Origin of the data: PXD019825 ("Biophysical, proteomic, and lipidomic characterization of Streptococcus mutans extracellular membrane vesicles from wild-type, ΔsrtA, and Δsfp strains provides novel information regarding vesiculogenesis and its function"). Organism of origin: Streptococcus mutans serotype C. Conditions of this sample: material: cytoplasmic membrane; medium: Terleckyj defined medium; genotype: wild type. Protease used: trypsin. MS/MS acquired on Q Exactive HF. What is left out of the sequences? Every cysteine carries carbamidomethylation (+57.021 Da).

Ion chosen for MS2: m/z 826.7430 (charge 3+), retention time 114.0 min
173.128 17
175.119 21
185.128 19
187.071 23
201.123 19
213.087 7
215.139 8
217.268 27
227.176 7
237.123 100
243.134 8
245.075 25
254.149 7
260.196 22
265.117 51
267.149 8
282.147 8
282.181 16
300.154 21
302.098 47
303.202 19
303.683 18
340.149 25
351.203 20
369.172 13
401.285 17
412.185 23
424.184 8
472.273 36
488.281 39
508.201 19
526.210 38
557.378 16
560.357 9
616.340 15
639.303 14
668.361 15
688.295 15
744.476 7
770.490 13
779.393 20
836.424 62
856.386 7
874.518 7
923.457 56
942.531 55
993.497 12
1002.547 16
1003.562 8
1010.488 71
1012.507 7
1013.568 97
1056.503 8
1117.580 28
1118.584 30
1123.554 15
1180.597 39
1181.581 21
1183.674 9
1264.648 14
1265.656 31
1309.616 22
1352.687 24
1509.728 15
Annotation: 303.202 y3 +GVK, 488.281 y5 +GQ, 616.340 y6 +Q, 779.393 y7 +Y, 836.424 y8 +G, 923.457 y9 +S, 1010.488 y10 +S, 1180.597 y12 +GL, 265.117 b2 +TY, 412.185 b3 +F, 688.295 b5 +FE, 856.386 b7 +PA, 1056.503 b9 +LS, 237.123 a2, 282.147 IEG-H2O internal, 282.181 PAL internal, 300.154 IEG internal, 424.184 FFE internal
Best hit: TYFFEPALSIEGLSSGYQGQGVK
Estimated probability: 99%
Other contenders: nothing close
Modified residues: none
Theoretical neutral mass: 2477.2115 Da
Matched intensity: 38%
Bonds covered: 13 of 22
Measured neutral mass: 2477.207 Da
Residues whose order the peaks leave open: T1-Y2, F4-E5, P6-A7, L8-S9, I10-E11, G12-L13, G19-Q20, G21-K23